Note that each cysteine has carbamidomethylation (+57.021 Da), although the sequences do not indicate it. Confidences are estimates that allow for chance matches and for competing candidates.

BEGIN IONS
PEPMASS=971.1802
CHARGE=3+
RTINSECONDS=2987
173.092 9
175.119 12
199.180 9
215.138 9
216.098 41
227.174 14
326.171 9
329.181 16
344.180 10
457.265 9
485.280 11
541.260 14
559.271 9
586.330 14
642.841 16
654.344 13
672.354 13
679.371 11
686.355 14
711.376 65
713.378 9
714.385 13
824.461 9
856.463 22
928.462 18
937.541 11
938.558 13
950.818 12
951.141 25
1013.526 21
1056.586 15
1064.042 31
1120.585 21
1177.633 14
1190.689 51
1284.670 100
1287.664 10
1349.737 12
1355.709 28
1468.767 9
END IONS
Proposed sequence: SQLTELITGLGSQDLAPMSLGLSHSLSR [confident, 99%]
Modifications: none | Formula: C124H211N35O43S | Share of listed intensity explained: 62% | Bond coverage: 13 of 27 | Neutral mass: 2910.519 Da | Stretches of unproven order: S1-Q2, T4-E5, G9-L10, G11-L15, P17-S19, G21-L22, S23-S27
Labelled peaks:
m/z 175.12: y1
m/z 199.18: internal LI-CO
m/z 215.14: internal LT
m/z 216.10: b2
m/z 227.17: internal LI
m/z 326.17: internal LTE-H2O
m/z 329.18: b3
m/z 344.18: internal LTE
m/z 457.27: internal LTEL
m/z 485.28: y9++
m/z 541.26: b5-H2O
m/z 559.27: b5
m/z 642.84: y12++
m/z 654.34: b6-H2O
m/z 672.35: b6
m/z 686.36: y6
m/z 856.46: y8
m/z 928.46: y18++
m/z 1013.53: y20++
m/z 1056.59: b10
m/z 1064.04: y21++
m/z 1120.59: y22++
m/z 1284.67: y12
m/z 1355.71: y13

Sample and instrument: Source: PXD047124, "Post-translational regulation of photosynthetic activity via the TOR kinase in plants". Sample source (organism): Nicotiana benthamiana. Sample details: material: leaf; treatment: AZD-8055 (TOR inhibitor); dose: 10 µM. The proteins were cleaved with trypsin. Instrument used: Q Exactive. Fragmentation used: HCD.